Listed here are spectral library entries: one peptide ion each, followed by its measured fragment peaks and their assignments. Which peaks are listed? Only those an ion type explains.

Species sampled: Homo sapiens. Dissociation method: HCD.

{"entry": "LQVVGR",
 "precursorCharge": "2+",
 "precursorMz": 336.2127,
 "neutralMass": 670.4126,
 "peaks": {"430.276": [100.0, "y4"],"242.149": [26.4, "b2"],"541.310": [25.6, "y5-17"],"331.207": [23.5, "y3"],"225.123": [18.2, "b2-17"],"558.334": [16.1, "y5"],"175.118": [15.6, "y1"],"215.113": [12.4, "y2-17"],"232.140": [11.7, "y2"],"158.092": [6.7, "y1-17"],"314.181": [2.5, "y3-17"],"384.221": [1.7, "internal-QVVG"],"112.087": [1.2, "imm. R-17"]}}
Probability correct: 99%

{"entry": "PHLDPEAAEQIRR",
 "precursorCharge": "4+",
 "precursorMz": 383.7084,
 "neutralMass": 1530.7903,
 "peaks": {"422.249": [100.0, "y7^2"],"463.236": [56.7, "b4"],"477.765": [42.1, "y8-18^2"],"386.730": [33.6, "y6^2"],"235.122": [32.8, "b2"],"486.771": [17.7, "y8^2"],"175.121": [12.9, "y1"],"560.289": [10.5, "b5"],"366.182": [9.6, "internal-HLD"],"110.073": [9.3, "imm. H"],"232.121": [9.3, "b4^2"],"286.688": [8.3, "y4^2"],"445.223": [7.9, "b4-18"],"535.298": [7.9, "y9^2"],"227.105": [7.7, "internal-PE"],"357.200": [7.0, "y9^3"],"555.343": [6.9, "y4-17"],"684.388": [6.5, "y5-17"],"251.154": [5.5, "internal-HL"],"348.208": [5.0, "b3"],"689.329": [4.7, "b6"],"427.286": [4.1, "y3-17"],"314.197": [3.7, "y2-17"],"199.110": [3.6, "internal-PE-28"],"207.127": [3.6, "a2"],"173.095": [3.6, "internal-EA-28"],"115.088": [3.4, "internal-AA-28"],"201.090": [3.4, "internal-EA"],"755.422": [3.1, "y6-17"],"413.736": [2.8, "y7-17^2"],"143.084": [2.8, "internal-AA"],"213.090": [2.5, "internal-DP"],"223.158": [2.3, "internal-HL-28"],"112.089": [2.0, "imm. R-17"],"240.100": [1.9, "internal-EQ-18"],"280.648": [1.8, "b5^2"],"258.112": [1.5, "internal-EQ"],"278.176": [1.0, "y4-17^2"]}}
Probability correct: 99%

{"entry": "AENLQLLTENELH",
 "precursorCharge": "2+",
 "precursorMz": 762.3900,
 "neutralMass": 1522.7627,
 "peaks": {"315.131": [100.0, "b3"],"156.077": [70.7, "y1"],"742.340": [70.7, "y6"],"201.088": [70.1, "b2"],"855.428": [55.0, "y7"],"968.506": [45.2, "y8"],"428.216": [42.5, "b4"],"400.221": [39.4, "a4"],"269.162": [36.5, "y2"],"339.167": [36.4, "internal-ENL-18"],"200.140": [35.1, "internal-NL-28"],"512.248": [33.7, "y4"],"356.194": [31.8, "internal-NLQ"],"357.177": [31.3, "internal-ENL"],"173.093": [29.7, "a2"],"1079.548": [29.1, "y9-17"],"244.094": [29.0, "internal-EN"],"110.072": [28.3, "imm. H"],"228.135": [26.6, "internal-NL"],"474.184": [20.7, "internal-TENE"],"242.151": [20.6, "internal-LQ"],"539.249": [19.5, "b5-17"],"652.335": [19.1, "b6-17"],"641.290": [18.1, "y5"],"837.415": [17.4, "y7-18"],"226.083": [14.1, "internal-EN-18"],"724.330": [12.0, "y6-18"],"669.360": [10.9, "b6"],"398.206": [7.0, "y3"],"345.142": [7.0, "internal-TEN"],"556.276": [6.7, "b5"],"287.136": [6.6, "a3"],"950.503": [6.6, "y8-18"],"380.193": [6.6, "y3-18"],"623.277": [6.2, "y5-18"],"1096.571": [6.1, "y9"],"765.416": [5.9, "b7-17"],"231.098": [5.7, "internal-TE"],"327.130": [5.3, "internal-TEN-18"],"355.235": [5.3, "internal-LQL"],"251.151": [5.2, "y2-18"],"411.192": [5.0, "b4-17"]}}
Probability correct: 99%

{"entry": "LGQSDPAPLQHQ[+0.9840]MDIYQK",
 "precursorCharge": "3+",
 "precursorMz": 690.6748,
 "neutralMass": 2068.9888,
 "peaks": {"785.388": [100.0, "y13^2"],"701.343": [62.4, "y11^2"],"886.420": [37.3, "y15^2"],"978.963": [22.4, "y17^2"],"299.171": [20.4, "b3"],"501.232": [18.1, "b5"],"1063.490": [16.2, "y8"],"842.902": [15.1, "y14^2"],"171.113": [13.9, "b2"],"1401.690": [12.5, "y11"],"551.320": [12.2, "y4"],"186.087": [11.6, "internal-GQ"],"438.236": [10.8, "y3"],"736.864": [10.4, "y12^2"],"147.113": [8.8, "y1"],"736.340": [8.7, "internal-PLQHQ[+0.9840]M"],"275.171": [8.7, "y2"],"483.223": [8.6, "b5-18"],"926.427": [8.3, "y7"],"258.145": [6.6, "y2-17"],"388.146": [6.4, "internal-GQSD"],"386.204": [6.2, "b4"],"941.939": [6.1, "y16-17^2"],"970.449": [6.1, "y17-17^2"],"169.097": [5.9, "internal-PA"],"143.118": [5.7, "a2"],"271.176": [5.7, "a3"],"797.383": [5.2, "y6"],"484.205": [5.1, "b5-17"],"1191.549": [4.9, "y9"],"339.203": [4.8, "internal-PLQ"],"331.125": [4.6, "internal-QSD"],"313.114": [4.5, "internal-QSD-18"],"532.249": [4.4, "y8^2"],"216.098": [4.4, "internal-QS"]}}
Probability correct: 99%

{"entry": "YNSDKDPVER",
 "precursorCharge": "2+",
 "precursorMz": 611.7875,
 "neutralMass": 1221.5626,
 "peaks": {"500.282": [100.0, "y4"],"136.075": [28.1, "imm. Y"],"945.459": [24.5, "y8"],"530.257": [22.8, "y9^2"],"723.293": [21.6, "b6"],"615.308": [20.4, "y5"],"278.113": [20.1, "b2"],"473.234": [17.2, "y8^2"],"743.401": [15.3, "y6"],"858.432": [12.6, "y7"],"175.119": [12.2, "y1"],"603.275": [11.1, "prec-17^2"],"602.780": [6.6, "prec-18^2"],"261.086": [6.5, "b2-17"],"521.746": [4.7, "y9-17^2"],"446.188": [4.6, "internal-SDKD"],"706.268": [4.4, "b6-17"],"705.283": [4.1, "b6-18"],"250.118": [3.8, "a2"],"365.144": [3.6, "b3"],"480.169": [3.4, "b4"],"521.247": [2.1, "y9-18^2"],"372.205": [2.0, "y6^2"],"1059.492": [1.6, "y9"],"429.714": [1.6, "y7^2"],"244.128": [1.5, "internal-DK"],"202.082": [1.5, "internal-NS"],"1042.469": [1.5, "y9-17"],"287.135": [1.4, "y2-17"],"1048.463": [1.2, "b9"],"464.230": [1.1, "y8-18^2"],"317.110": [1.1, "internal-NSD"]}}
Probability correct: 99%

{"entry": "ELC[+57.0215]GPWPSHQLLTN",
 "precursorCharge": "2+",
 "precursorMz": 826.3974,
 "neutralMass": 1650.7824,
 "peaks": {"234.108": [100.0, "y2"],"215.138": [75.1, "a2"],"909.477": [55.5, "y8"],"133.060": [50.3, "y1"],"133.043": [44.2, "imm. C(cam)"],"450.209": [33.7, "internal-PSHQ"],"563.290": [31.6, "internal-PSHQL"],"217.081": [31.0, "y2-17"],"1249.632": [29.4, "y11"],"1418.681": [28.8, "b12"],"385.151": [28.0, "b3-18"],"676.374": [26.6, "internal-PSHQLL"],"256.145": [22.8, "internal-PW-28"],"442.173": [22.0, "b4-18"],"1306.596": [21.9, "b11 13C"],"284.138": [19.7, "internal-PW"],"225.123": [19.1, "b2-18"],"1305.589": [18.3, "b11"],"892.454": [17.8, "y8-17"],"403.162": [17.7, "b3"],"891.466": [16.1, "y8-18"],"243.133": [15.1, "b2"],"1401.669": [11.9, "b12-17"],"1400.661": [11.4, "b12-18"],"725.303": [10.9, "b6-18"],"341.156": [7.7, "internal-GPW"]}}
Probability correct: 99%